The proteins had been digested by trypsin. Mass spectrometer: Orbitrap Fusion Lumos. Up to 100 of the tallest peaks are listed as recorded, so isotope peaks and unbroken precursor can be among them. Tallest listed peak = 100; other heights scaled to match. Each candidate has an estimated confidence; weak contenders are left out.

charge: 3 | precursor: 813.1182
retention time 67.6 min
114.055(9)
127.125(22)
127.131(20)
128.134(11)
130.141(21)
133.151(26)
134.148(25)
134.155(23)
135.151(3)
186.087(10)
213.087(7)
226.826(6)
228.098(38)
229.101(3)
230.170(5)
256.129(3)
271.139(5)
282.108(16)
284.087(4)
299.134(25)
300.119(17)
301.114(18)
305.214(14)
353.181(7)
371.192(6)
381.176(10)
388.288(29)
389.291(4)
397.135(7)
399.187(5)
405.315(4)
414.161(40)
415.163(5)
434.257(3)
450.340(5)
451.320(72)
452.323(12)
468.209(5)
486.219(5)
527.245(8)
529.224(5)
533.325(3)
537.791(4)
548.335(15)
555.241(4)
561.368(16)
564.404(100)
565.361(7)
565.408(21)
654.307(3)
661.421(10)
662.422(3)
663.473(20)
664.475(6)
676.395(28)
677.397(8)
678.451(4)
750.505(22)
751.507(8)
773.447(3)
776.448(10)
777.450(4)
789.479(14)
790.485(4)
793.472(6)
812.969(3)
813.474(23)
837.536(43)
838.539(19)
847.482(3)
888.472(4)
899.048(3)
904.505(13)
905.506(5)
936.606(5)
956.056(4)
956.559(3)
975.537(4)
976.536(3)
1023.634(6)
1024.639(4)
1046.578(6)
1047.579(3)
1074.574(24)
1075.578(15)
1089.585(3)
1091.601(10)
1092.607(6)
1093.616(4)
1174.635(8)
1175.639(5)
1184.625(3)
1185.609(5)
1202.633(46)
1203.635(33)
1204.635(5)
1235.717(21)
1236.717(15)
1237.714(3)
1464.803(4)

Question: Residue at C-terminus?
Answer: K (lysine).

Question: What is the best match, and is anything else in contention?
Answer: [+42.0106]-ANADLDK[+304.2071]QPDSVSSVLK[+304.2071]
Confidence in the match: 0.99

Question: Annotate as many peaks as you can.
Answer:
  114.06 b1
  127.13 reporter
  127.13 reporter
  128.13 reporter
  130.14 reporter
  133.15 reporter
  134.15 reporter
  134.16 reporter
  135.15 reporter
  186.09 internal-NA
  213.09 internal-PD
  228.10 b2
  229.10 b2 M+1
  271.14 a3
  282.11 b3-NH3
  299.13 b3
  300.12 internal-PDS
  301.11 internal-NAD
  305.21 cleaved tag
  397.14 b4-NH3
  399.19 internal-PDSV
  414.16 b4
  415.16 b4 M+1
  451.32 y1
  452.32 y1 M+1
  486.22 internal-PDSVS
  527.25 b5
  537.79 b7++
  548.34 internal-DK[+304.2071]
  561.37 internal-K[+304.2071]Q
  564.40 y2
  565.41 y2 M+1
  661.42 internal-LDK[+304.2071]
  662.42 internal-LDK[+304.2071] M+1
  663.47 y3
  664.48 y3 M+1
  676.40 internal-DK[+304.2071]Q
  677.40 internal-DK[+304.2071]Q M+1
  750.51 y4
  751.51 y4 M+1
  773.45 internal-DK[+304.2071]QP
  776.45 internal-DLDK[+304.2071]
  777.45 internal-DLDK[+304.2071] M+1
  789.48 internal-LDK[+304.2071]Q
  790.49 internal-LDK[+304.2071]Q M+1
  837.54 y5
  838.54 y5 M+1
  936.61 y6
  956.06 y12++
  956.56 y12++ M+1
  1023.63 y7
  1024.64 y7 M+1
  1046.58 a7
  1047.58 a7 M+1
  1074.57 b7
  1075.58 b7 M+1
  1174.64 a8
  1175.64 a8 M+1
  1184.63 b8-H2O
  1185.61 b8-NH3
  1202.63 b8
  1203.64 b8 M+1
  1204.64 b8 M+2
  1235.72 y9
  1236.72 y9 M+1
  1237.71 y9 M+2

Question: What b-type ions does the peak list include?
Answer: b1, b2, b3, b4, b5, b7 and b8.

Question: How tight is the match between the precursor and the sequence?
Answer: Expected m/z 813.1192; deviation -1.2 ppm.

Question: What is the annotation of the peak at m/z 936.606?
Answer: mz=936.606; ion=y6; description=the last 6 residues (VSSVLK), charge 1+

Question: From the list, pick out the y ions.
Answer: y1, y2, y3, y4, y5, y6, y7, y9 and y12.